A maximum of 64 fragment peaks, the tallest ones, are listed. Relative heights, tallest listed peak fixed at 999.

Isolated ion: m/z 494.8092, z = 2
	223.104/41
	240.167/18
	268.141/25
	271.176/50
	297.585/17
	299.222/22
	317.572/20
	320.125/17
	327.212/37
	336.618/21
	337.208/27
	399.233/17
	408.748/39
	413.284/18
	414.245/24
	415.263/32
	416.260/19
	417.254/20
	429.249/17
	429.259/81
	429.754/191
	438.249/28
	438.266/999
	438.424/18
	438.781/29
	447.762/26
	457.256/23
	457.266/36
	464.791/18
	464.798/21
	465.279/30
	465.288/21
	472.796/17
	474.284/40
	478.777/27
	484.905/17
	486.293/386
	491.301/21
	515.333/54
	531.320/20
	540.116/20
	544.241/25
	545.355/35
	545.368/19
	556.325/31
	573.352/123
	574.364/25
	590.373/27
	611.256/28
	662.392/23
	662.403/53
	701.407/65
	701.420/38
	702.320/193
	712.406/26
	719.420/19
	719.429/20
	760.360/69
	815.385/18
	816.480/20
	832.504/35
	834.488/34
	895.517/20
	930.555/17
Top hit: RGLFVQRL
Conf.: 98%
Modifications: none
Chemical formula: C45H77N15O10
Mass error: +6.1 ppm
Matched intensity: 30%
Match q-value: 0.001
Protein match: Interferon regulatory factor 9 (Irf9, Q61179)
Taxon: Mus musculus
Neutral mass: 987.604 Da
Residues the ladder does not order: G2-L3
Fragment matches: 486.293 = precursor-NH3²⁺, 573.352 = b5, 429.259 = b7²⁺, 701.407 = b6, 515.333 = y4, 662.403 = y5, 271.176 = y2-NH3, 474.284 = b4, 327.212 = b3, 832.504 = y7, 545.355 = a5, 556.325 = b5-NH3, 457.256 = b4-NH3, 299.222 = a3, 416.260 = y3, 399.233 = y3-NH3

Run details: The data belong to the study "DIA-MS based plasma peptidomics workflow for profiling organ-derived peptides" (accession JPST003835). Origin (species): Mus musculus. Sample conditions: material: plasma; extract: endogenous peptide extract. Protease digestion: not performed. Which instrument? timsTOF HT.